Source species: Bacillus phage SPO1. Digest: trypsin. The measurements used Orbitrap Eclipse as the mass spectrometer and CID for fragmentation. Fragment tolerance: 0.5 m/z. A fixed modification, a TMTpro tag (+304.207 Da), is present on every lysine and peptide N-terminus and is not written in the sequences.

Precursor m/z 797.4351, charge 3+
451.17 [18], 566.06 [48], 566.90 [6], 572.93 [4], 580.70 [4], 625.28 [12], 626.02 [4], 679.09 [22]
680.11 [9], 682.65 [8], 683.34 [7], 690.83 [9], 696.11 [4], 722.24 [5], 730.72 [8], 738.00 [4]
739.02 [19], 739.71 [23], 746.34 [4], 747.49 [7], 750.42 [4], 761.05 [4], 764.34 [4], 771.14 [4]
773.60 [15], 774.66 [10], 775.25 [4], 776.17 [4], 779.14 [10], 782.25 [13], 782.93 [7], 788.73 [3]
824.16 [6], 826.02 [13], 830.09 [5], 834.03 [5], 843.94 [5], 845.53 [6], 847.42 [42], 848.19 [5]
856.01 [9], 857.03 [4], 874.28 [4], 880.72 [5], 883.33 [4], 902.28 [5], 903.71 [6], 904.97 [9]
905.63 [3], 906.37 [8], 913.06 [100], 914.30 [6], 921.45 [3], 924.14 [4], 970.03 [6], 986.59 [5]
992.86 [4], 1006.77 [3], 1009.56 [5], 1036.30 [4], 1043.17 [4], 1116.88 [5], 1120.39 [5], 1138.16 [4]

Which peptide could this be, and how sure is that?
TADVTLSQEDISFIDK
Confidence: 0.99
Also possible: -

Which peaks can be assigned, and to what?
451.17 is y1; 566.06 is y2; 566.90 is y2+i; 625.28 is b9^2; 679.09 is y3; 680.11 is y3+i; 682.65 is b10^2; 739.71 is b11^2; 773.60 is b12-H2O^2; 826.02 is y4; 847.42 is b13-H2O^2; 856.01 is b13^2; 913.06 is y5 or b14^2; 992.86 is y15^2; 1120.39 is b8

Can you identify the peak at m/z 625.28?
m/z 625.28, ion b9^2, the first 9 residues (TADVTLSQE), charge 2+.